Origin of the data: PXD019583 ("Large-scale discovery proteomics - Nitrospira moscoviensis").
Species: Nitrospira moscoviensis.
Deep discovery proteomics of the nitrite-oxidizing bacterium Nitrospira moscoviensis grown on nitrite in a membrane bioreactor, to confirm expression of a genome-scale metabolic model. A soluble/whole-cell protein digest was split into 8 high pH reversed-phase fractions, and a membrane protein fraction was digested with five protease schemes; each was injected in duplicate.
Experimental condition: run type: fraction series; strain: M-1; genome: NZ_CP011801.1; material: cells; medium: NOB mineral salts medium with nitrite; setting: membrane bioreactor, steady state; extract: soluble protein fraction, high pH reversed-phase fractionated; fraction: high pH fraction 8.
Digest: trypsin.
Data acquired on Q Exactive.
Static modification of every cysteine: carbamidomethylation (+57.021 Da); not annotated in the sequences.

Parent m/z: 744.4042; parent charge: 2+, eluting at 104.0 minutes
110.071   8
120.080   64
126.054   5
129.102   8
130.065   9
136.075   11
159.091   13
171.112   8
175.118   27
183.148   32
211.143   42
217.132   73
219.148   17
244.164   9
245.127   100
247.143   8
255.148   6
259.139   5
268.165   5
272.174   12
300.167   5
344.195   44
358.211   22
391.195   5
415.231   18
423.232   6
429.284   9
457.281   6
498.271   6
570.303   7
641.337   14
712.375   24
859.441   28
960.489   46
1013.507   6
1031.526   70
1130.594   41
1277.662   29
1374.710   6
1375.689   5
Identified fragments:
120.080 → F immonium
171.112 → int. VA
175.118 → y1+
183.148 → a2+
211.143 → b2+
217.132 → int. PF-CO
219.148 → int. FV-CO
245.127 → int. PF
247.143 → int. FV
259.139 → y2-NH3+
344.195 → int. PFV
358.211 → b3+
391.195 → int. ATFA
415.231 → int. PFVA
423.232 → y3+
429.284 → a4+
457.281 → b4+
570.303 → y4+
641.337 → y5+
712.375 → y6+
859.441 → y7+
960.489 → y8+
1013.507 → y9-H2O+
1031.526 → y9+
1130.594 → y10+
1277.662 → y11+
1374.710 → y12+
Proposed peptide: IPFVATFAAFFTR
Confidence: near certain
Other contenders: -
Modifications: none | Error: -2.3 ppm | Bond coverage: 11 of 12 | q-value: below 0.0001 | Protein match: Transketolase (Tktl, A0A0K2GG43)